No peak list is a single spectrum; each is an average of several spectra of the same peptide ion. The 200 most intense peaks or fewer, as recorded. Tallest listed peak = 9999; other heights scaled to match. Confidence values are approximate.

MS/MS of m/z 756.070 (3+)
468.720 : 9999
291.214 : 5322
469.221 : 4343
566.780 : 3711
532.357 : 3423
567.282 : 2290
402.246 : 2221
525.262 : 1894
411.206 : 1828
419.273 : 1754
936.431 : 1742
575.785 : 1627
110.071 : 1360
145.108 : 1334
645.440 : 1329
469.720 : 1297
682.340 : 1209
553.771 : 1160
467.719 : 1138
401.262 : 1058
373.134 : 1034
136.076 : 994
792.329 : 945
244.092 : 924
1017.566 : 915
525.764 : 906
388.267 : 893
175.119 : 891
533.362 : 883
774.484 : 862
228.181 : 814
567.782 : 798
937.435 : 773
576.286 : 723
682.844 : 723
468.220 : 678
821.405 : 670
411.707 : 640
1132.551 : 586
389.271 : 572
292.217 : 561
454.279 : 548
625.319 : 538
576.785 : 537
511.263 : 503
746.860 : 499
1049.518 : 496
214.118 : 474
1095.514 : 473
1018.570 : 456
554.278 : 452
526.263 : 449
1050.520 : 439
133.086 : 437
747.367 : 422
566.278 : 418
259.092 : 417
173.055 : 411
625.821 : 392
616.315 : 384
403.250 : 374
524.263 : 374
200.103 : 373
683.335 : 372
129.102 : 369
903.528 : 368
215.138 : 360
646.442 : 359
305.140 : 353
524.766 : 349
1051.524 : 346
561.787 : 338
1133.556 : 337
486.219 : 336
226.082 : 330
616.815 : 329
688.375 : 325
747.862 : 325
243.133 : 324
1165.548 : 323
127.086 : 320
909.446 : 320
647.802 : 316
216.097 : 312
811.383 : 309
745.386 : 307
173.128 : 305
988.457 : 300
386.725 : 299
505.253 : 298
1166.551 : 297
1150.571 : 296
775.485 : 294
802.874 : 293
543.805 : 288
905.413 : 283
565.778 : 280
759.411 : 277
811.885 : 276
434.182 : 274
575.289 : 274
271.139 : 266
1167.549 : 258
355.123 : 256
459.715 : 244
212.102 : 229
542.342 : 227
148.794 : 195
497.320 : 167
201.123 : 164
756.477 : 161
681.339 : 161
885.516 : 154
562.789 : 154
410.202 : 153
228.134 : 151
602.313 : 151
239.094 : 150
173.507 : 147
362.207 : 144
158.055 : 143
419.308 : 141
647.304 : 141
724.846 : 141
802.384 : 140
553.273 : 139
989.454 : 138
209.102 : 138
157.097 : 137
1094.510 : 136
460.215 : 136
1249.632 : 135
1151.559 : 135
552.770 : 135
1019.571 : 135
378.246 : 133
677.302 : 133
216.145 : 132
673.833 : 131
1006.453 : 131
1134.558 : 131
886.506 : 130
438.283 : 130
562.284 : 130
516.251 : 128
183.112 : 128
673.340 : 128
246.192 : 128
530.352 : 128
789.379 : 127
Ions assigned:
whole tag	145.108
internal TV-28	173.128
internal TV-18	183.112
internal TV	201.123
internal VN	214.118
internal IT	215.138
internal NE-28	216.097
internal IT M+1	216.145
internal NE-18	226.082
internal EI	243.133
internal NE	244.092
internal EE	259.092
y1	291.214
y1 M+1	292.217
b1	305.140
internal NEE-18	355.123
internal NEE	373.134
y2-18	401.262
y2-17	402.246
y2-17 M+1	403.250
b4^2	411.206
b4^2 M+1	411.707
y2	419.273
b2	434.182
b5-18^2	459.715
b5-18^2 M+1	460.215
b5^2	468.720
b5^2 M+1	469.221
b5^2 M+2	469.720
internal NEEI	486.219
b6-18^2	516.251
b6^2	525.262
b6^2 M+1	525.764
b6^2 M+2	526.263
y3	532.357
y3 M+1	533.362
b7-18^2	566.780
b7-18^2 M+1	567.282
b7-18^2 M+2	567.782
b7^2	575.785
b7^2 M+1	576.286
b7^2 M+2	576.785
b8-18^2	616.315
b8-18^2 M+1	616.815
b8^2	625.319
b8^2 M+1	625.821
y4	645.440
y4 M+1	646.442
b9-18^2	673.340
b9-17^2	673.833
b9^2	682.340
b9^2 M+1	682.844
b9^2 M+2	683.335
b10^2	746.860
b10^2 M+1	747.367
b10^2 M+2	747.862
y5	774.484
y5 M+1	775.485
b11-18^2	802.384
b11-17^2	802.874
b11^2	811.383
b11^2 M+1	811.885
b4	821.405
y6-18	885.516
y6-17	886.506
y6	903.528
b5	936.431
b5 M+1	937.435
y7	1017.566
y7 M+1	1018.570
y7 M+2	1019.571
b6	1049.518
b6 M+1	1050.520
b6 M+2	1051.524
b7-18	1132.551
b7-18 M+1	1133.556
b7-18 M+2	1134.558
b7	1150.571
b7 M+1	1151.559
b8	1249.632
Interpretation: [iTRAQ4plex]-C[Carbamidomethyl]EK[iTRAQ4plex]DDITVNEEILQK[iTRAQ4plex] (99%)
Order not fixed by the main ion series: K3-D4

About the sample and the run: Taxonomy: Plasmodium falciparum. Precursor fragmentation: HCD.